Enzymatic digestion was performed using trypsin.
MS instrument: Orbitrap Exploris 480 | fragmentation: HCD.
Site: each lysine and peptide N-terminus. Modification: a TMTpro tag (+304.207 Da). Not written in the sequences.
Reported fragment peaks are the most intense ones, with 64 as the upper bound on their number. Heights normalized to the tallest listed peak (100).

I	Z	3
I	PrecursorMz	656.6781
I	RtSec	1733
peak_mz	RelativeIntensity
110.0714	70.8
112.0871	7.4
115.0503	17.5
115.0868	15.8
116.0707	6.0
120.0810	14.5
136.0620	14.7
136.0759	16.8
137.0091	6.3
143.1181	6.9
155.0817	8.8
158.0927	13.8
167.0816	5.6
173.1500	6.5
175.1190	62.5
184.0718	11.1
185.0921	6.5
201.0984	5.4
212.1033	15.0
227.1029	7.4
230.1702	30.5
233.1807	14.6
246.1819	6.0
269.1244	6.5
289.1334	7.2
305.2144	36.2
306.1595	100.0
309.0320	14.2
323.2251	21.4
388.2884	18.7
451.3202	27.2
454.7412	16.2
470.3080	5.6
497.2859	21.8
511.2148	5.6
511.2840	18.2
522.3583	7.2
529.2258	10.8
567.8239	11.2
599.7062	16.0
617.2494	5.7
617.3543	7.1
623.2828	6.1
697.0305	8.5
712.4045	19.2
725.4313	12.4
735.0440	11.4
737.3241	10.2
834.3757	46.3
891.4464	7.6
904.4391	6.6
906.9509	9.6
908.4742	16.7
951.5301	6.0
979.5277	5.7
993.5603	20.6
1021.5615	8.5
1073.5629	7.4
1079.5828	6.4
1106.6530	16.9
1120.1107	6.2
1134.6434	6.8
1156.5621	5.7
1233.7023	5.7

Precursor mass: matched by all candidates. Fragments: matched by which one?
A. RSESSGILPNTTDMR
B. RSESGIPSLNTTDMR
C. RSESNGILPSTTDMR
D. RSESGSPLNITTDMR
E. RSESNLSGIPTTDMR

Answer: A
How many b and y ions does each candidate match? 11 for A, 4 for B, 3 for C, 5 for D and 3 for E.

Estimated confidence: 99%
Peak labels: imm R-NH3 at 112.0871; y1-NH3 at 158.0927; y1 at 175.1190; y2-NH3 at 289.1334; intact tag at 305.2144; y2 at 306.1595; b6²⁺ at 454.7412; b7²⁺ at 511.2840; internal PNTTD at 529.2258; b8²⁺ at 567.8239; y5 at 623.2828; y6 at 737.3241; y7 at 834.3757; b6-NH3 at 891.4464; b6 at 908.4742; a7 at 993.5603; b7 at 1021.5615; a8 at 1106.6530; b8 at 1134.6434